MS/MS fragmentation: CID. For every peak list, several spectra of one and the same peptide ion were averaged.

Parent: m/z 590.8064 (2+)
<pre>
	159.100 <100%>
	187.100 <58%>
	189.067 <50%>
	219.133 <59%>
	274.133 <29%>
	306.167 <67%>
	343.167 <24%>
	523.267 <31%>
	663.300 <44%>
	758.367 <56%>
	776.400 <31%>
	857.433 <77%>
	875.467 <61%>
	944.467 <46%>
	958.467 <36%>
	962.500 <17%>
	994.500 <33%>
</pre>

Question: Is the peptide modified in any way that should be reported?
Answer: No reportable modification.

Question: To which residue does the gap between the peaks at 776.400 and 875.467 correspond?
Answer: Here the gap is 99.067, a match for valine (V) with its residue mass of 99.068.

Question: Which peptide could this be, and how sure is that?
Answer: {"SVSSGSGTLVSTV": 0.99}

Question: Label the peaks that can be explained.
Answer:
y2+: 219.133
y3+: 306.167
y11+: 994.500
b3+: 274.133
b8+: 663.300
b9+: 776.400
b10+: 875.467
b11+: 962.500
b4-H2O+: 343.167
b9-H2O+: 758.367
b10-H2O+: 857.433
b11-H2O+: 944.467

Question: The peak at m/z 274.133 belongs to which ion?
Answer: Identity of m/z 274.133: b3+ - the first 3 residues (SVS), charge 1+.

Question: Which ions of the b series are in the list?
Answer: b3, b8, b9, b10 and b11.

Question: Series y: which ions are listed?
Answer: y2, y3 and y11.